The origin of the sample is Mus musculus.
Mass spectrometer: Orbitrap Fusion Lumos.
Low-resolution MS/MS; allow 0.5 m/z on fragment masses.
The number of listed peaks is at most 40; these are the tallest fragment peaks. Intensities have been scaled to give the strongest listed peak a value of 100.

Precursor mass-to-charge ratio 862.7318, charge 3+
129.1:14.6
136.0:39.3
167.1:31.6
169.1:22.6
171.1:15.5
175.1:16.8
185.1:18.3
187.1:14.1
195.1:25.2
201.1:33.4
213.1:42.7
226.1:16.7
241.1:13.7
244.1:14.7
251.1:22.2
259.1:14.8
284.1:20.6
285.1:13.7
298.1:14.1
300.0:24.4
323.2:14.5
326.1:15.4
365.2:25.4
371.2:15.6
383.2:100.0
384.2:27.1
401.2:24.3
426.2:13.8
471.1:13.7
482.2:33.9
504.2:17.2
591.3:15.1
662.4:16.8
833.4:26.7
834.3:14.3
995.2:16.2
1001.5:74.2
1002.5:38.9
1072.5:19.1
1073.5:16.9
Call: no reliable match
Measured neutral mass: 2585.174 Da